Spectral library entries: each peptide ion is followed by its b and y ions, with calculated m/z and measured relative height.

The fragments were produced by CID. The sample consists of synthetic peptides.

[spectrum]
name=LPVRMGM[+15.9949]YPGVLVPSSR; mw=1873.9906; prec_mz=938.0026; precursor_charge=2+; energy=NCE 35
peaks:
    310.213 : 3 = b3
    349.183 : 3 = y3
    446.236 : 71 = y4
    456.269 : 6 = y9++
    466.314 : 19 = b4
    531.267 : 5 = b9++
    537.801 : 13 = y10++
    545.304 : 28 = y5
    597.354 : 16 = b5
    609.312 : 14 = b11++
    611.318 : 45 = y11++
    639.829 : 3 = y12++
    654.376 : 19 = b6
    658.388 : 29 = y6
    665.854 : 12 = b12++
    705.349 : 40 = y13++
    715.388 : 13 = b13++
    757.457 : 100 = y7
    763.915 : 8 = b14++
    783.400 : 27 = y14++
    801.411 : 12 = b7
    807.431 : 33 = b15++
    814.478 : 11 = y8
    850.947 : 36 = b16++
    881.461 : 24 = y16++
    911.531 : 74 = y9
    964.474 : 14 = b8
    1061.527 : 1 = b9
    1074.594 : 27 = y10
    1118.549 : 4 = b10
    1217.617 : 22 = b11
    1221.630 : 5 = y11
    1278.651 : 17 = y12
    1330.701 : 24 = b12
    1409.692 : 15 = y13
    1429.769 : 88 = b13
    1565.793 : 5 = y14
    1613.854 : 6 = b15
    1700.886 : 18 = b16

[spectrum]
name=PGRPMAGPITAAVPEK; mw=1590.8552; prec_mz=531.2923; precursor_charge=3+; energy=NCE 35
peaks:
    155.081 : 1 = b2
    156.095 : 1 = b3++
    187.108 : 1 = y3++
    270.142 : 1 = b5++
    272.160 : 7 = y5++
    276.155 : 2 = y2
    305.660 : 2 = b6++
    307.679 : 2 = y6++
    311.183 : 6 = b3
    334.171 : 9 = b7++
    358.203 : 15 = y7++
    373.208 : 42 = y3
    382.697 : 73 = b8++
    408.235 : 1 = b4
    414.745 : 1 = y8++
    439.239 : 67 = b9++
    463.271 : 22 = y9++
    472.277 : 20 = y4
    489.763 : 65 = b10++
    491.782 : 10 = y10++
    525.282 : 46 = b11++
    527.301 : 1 = y11++
    539.276 : 6 = b5
    543.314 : 47 = y5
    560.800 : 24 = b12++
    592.821 : 1 = y12++
    610.313 : 39 = b6
    610.334 : 39 = b13++
    614.351 : 55 = y6
    641.347 : 4 = y13++
    658.861 : 2 = b14++
    667.334 : 38 = b7
    715.398 : 100 = y7
    719.398 : 1 = y14++
    723.382 : 9 = b15++
    747.909 : 6 = y15++
    764.387 : 1 = b8
    828.483 : 11 = y8
    877.471 : 19 = b9
    925.535 : 2 = y9
    978.519 : 1 = b10
    982.557 : 1 = y10
    1049.556 : 1 = b11
    1053.594 : 1 = y11
    1120.593 : 1 = b12
    1184.634 : 1 = y12
    1219.662 : 1 = b13

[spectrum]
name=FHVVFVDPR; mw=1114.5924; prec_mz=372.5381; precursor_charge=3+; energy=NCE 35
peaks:
    136.589 : 3 = y2++
    143.071 : 1 = b2++
    175.119 : 6 = y1
    194.103 : 8 = y3++
    242.139 : 8 = b4++
    243.637 : 32 = y4++
    272.172 : 79 = y2
    285.135 : 2 = b2
    315.674 : 26 = b5++
    317.171 : 20 = y5++
    365.208 : 100 = b6++
    366.706 : 18 = y6++
    384.203 : 3 = b3
    387.199 : 68 = y3
    416.240 : 1 = y7++
    422.721 : 53 = b7++
    471.248 : 1 = b8++
    483.271 : 17 = b4
    486.267 : 28 = y4
    630.340 : 44 = b5
    633.336 : 3 = y5
    729.408 : 4 = b6
    844.435 : 1 = b7

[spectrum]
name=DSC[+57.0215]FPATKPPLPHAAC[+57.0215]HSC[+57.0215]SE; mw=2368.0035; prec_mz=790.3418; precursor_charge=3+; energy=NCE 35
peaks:
    235.092 : 1 = y2
    310.111 : 1 = y5++
    363.097 : 5 = b3
    390.126 : 1 = y6++
    395.123 : 1 = y3
    454.203 : 1 = b8++
    461.163 : 1 = y8++
    482.155 : 2 = y4
    502.729 : 1 = b9++
    510.165 : 3 = b4
    529.693 : 1 = y9++
    551.255 : 1 = b10++
    578.219 : 6 = y10++
    607.218 : 1 = b5
    619.214 : 1 = y5
    634.761 : 1 = y11++
    656.324 : 1 = b12++
    678.255 : 1 = b6
    683.287 : 1 = y12++
    724.853 : 2 = b13++
    731.814 : 9 = y13++
    760.372 : 2 = b14++
    779.245 : 1 = y6
    779.303 : 1 = b7
    795.861 : 1 = y14++
    795.890 : 1 = b15++
    846.385 : 3 = y15++
    850.282 : 2 = y7
    875.906 : 1 = b16++
    881.904 : 4 = y16++
    907.398 : 1 = b8
    921.319 : 11 = y8
    930.430 : 100 = y17++
    944.435 : 3 = b17++
    987.951 : 1 = b18++
    1004.451 : 16 = b9
    1058.378 : 1 = y9
    1067.966 : 2 = b19++
    1083.979 : 1 = y19++
    1101.503 : 1 = b10
    1111.482 : 1 = b20++
    1127.495 : 1 = y20++
    1155.431 : 4 = y10
    1214.587 : 3 = b11
    1268.515 : 1 = y11
    1311.640 : 1 = b12
    1365.567 : 1 = y12
    1448.699 : 1 = b13
    1462.620 : 3 = y13
    1519.736 : 1 = b14

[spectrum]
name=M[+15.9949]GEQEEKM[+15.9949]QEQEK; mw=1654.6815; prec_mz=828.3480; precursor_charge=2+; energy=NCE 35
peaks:
    276.155 : 8 = y2
    334.107 : 20 = b3
    404.214 : 15 = y3
    462.165 : 23 = b4
    498.194 : 10 = b8++
    533.248 : 35 = y8++
    533.257 : 35 = y4
    591.208 : 40 = b5
    626.745 : 32 = b10++
    661.798 : 100 = y10++
    690.774 : 35 = b11++
    720.250 : 35 = b6
    726.320 : 14 = y11++
    755.295 : 86 = b12++
    808.351 : 53 = y6
    848.345 : 25 = b7
    936.445 : 48 = y7
    995.381 : 17 = b8
    1065.488 : 74 = y8
    1123.439 : 23 = b9
    1194.531 : 12 = y9
    1252.482 : 57 = b10
    1322.589 : 18 = y10
    1380.541 : 15 = b11
    1508.653 : 5 = y12
    1509.583 : 14 = b12

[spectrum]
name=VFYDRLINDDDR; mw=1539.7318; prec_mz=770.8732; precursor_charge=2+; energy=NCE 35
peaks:
    247.144 : 1 = b2
    290.146 : 45 = y2
    374.167 : 1 = y6++
    405.173 : 19 = y3
    410.207 : 2 = b3
    454.255 : 2 = b7++
    508.760 : 31 = y8++
    511.277 : 7 = b8++
    520.200 : 2 = y4
    525.234 : 3 = b4
    566.273 : 6 = y9++
    626.304 : 3 = b10++
    634.243 : 6 = y5
    647.805 : 4 = y10++
    681.336 : 8 = b5
    721.339 : 9 = y11++
    747.327 : 10 = y6
    794.420 : 2 = b6
    860.411 : 8 = y7
    907.504 : 7 = b7
    1016.512 : 1 = y8
    1021.547 : 4 = b8
    1136.573 : 44 = b9
    1251.600 : 100 = b10
    1294.602 : 1 = y10
    1366.627 : 30 = b11

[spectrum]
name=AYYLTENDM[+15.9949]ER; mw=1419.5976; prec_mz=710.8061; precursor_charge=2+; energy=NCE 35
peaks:
    235.108 : 8 = b2
    304.162 : 4 = y2
    340.637 : 1 = y5++
    398.171 : 44 = b3
    405.158 : 1 = y6++
    451.197 : 7 = y3
    455.682 : 2 = y7++
    511.255 : 18 = b4
    512.224 : 8 = y8++
    566.224 : 14 = y4
    612.303 : 17 = b5
    675.288 : 2 = y10++
    680.267 : 45 = y5
    741.345 : 10 = b6
    809.309 : 50 = y6
    855.388 : 4 = b7
    910.357 : 100 = y7
    970.415 : 4 = b8
    1023.441 : 39 = y8
    1117.451 : 3 = b9
    1186.505 : 12 = y9
    1246.493 : 3 = b10
    1349.568 : 1 = y10

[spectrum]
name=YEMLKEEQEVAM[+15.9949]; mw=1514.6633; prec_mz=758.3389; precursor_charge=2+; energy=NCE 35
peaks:
    237.090 : 25 = y2
    293.113 : 11 = b2
    336.159 : 8 = y3
    397.691 : 1 = b6++
    424.154 : 9 = b3
    462.213 : 1 = b7++
    465.201 : 12 = y4
    526.242 : 1 = b8++
    537.238 : 10 = b4
    590.763 : 9 = b9++
    593.260 : 19 = y5
    612.286 : 8 = y10++
    640.297 : 12 = b10++
    665.333 : 8 = b5
    675.816 : 16 = b11++
    722.303 : 9 = y6
    794.375 : 7 = b6
    851.345 : 10 = y7
    923.418 : 16 = b7
    979.440 : 16 = y8
    1051.476 : 20 = b8
    1092.524 : 6 = y9
    1180.519 : 24 = b9
    1223.565 : 10 = y10
    1279.588 : 100 = b10
    1350.625 : 53 = b11
    1352.607 : 1 = y11